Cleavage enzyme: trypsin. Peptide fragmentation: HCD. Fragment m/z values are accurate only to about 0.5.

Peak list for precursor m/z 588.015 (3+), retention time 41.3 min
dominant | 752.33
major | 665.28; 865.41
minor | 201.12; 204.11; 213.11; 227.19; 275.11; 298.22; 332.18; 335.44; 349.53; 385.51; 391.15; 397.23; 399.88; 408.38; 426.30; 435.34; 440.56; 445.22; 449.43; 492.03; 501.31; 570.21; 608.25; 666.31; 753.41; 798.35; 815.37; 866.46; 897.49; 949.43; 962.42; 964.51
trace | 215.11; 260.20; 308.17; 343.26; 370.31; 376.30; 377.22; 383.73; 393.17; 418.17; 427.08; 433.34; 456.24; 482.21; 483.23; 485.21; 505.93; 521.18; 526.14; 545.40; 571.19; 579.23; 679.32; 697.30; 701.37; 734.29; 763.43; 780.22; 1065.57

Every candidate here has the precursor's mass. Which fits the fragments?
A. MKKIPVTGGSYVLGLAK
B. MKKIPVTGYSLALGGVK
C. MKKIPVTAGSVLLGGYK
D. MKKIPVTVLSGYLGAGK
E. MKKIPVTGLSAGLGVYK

Candidate D.

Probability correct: 99%
Annotated peaks: 204.11: y2, 260.20: b2, 275.11: y3, 332.18: y4, 399.88: b7(2+), 433.34: y9(2+), 445.22: y5, 449.43: b8(2+), 501.31: b4, 505.93: b9(2+), 608.25: y6, 665.28: y7, 666.31: y7 M+1, 697.30: b6, 734.29: y8-H2O, 752.33: y8, 753.41: y8 M+1, 798.35: b7, 865.41: y9, 866.46: y9 M+1, 897.49: b8, 964.51: y10, 1065.57: y11